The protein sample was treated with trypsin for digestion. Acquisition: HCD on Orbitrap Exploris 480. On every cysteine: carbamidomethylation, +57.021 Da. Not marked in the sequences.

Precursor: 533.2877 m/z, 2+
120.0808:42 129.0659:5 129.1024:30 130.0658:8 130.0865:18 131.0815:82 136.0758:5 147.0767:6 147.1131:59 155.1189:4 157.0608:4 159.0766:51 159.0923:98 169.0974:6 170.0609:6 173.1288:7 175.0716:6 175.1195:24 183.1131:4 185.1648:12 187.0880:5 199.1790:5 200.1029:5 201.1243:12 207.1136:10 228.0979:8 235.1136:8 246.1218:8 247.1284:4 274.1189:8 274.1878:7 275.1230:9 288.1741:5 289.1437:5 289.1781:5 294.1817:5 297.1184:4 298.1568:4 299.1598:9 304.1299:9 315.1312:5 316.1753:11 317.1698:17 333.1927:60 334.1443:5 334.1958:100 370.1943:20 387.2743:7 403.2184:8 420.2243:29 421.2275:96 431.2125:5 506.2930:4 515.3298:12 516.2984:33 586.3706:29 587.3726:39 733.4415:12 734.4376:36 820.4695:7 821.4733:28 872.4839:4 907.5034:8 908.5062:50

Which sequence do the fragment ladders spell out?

With a charge of 2+, the precursor at m/z 533.2877 amounts to 1064.561 Da as a neutral molecule.

Reading the y ions from the C-terminus, with water plus a proton (19.018) as the start:
y1 175.1195: +156.1017 = R
y2 274.1878: +99.0683 = V
y3 387.2743: +113.0865 = L/I
y4 515.3298: +128.0555 = Q
y5 586.3706: +71.0408 = A
y6 733.4415: +147.0709 = F
y7 820.4695: +87.0280 = S
y8 907.5034: +87.0339 = S
From the final y ion to the whole peptide (MH+): 158.06 = perhaps A + S, or G + T (order unknown)

Combined: [158.06 Da]SSFAQLVR. These steps give only the mass of each gap. L = Leu or Ile.

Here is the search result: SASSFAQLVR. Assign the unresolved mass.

158.06 = SA (calculated 158.069)
Whole peptide: calculated 1064.561 Da, measured 1064.561.

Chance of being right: 99%
Peaks accounted for: y1 (175.1195), y2 (274.1878), y3 (387.2743), y4 (515.3298), y5 (586.3706), y6 (733.4415), y7 (820.4695), y8 (907.5034), b2 (159.0766), b3-H2O (228.0979), b4-H2O (315.1312), a2 (131.0815), F immonium (120.0808)